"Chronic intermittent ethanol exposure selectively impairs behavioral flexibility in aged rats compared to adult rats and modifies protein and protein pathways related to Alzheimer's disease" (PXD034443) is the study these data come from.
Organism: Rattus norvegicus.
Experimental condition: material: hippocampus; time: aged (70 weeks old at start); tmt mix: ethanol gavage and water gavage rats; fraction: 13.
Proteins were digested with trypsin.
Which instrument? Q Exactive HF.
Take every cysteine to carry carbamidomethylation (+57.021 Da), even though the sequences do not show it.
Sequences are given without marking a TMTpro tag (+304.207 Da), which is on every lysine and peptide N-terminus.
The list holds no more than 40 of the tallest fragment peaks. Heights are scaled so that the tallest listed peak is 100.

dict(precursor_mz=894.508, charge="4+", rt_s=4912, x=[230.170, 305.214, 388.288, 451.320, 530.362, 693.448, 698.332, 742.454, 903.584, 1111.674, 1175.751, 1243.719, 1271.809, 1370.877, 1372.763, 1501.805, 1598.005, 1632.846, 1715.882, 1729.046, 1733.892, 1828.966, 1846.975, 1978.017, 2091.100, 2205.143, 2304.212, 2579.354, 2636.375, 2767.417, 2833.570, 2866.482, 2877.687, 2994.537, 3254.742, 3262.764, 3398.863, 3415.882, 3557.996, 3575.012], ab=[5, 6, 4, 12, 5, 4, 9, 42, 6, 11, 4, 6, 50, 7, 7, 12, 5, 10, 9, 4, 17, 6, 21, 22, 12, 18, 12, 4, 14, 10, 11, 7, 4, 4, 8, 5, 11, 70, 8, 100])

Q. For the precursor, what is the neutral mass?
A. (m/z − 1.00728) × 4 = 3574.003 Da.

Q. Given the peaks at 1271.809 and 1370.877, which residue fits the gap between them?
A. The gap equals 99.068 and corresponds to valine (V), which has a residue mass of 99.068.

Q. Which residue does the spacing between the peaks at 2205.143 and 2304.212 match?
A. Delta = 99.069; match: valine (V) (residue mass 99.068).

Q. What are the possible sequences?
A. YDDLKEEMTLMLNVPKPGHK
Confidence: 0.99
Alternatives: -

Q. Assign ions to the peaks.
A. tag ion = 305.214 | y1+ = 451.320 | int PK = 530.362 | b3+ = 698.332 | y4+ = 742.454 | b5+ = 1243.719 | y6+ = 1271.809 | y7+ = 1370.877 | b6+ = 1372.763 | b7+ = 1501.805 | y9+ = 1598.005 | b8+ = 1632.846 | b9-H2O+ = 1715.882 | y10+ = 1729.046 | b9+ = 1733.892 | b10-H2O+ = 1828.966 | b10+ = 1846.975 | b11+ = 1978.017 | b12+ = 2091.100 | b13+ = 2205.143 | b14+ = 2304.212 | b16+ = 2833.570 | y17+ = 2877.687 | parent+ = 3575.012

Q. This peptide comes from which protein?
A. Unconventional myosin-Va (Myo5a, Q9QYF3), residues 1092 to 1111.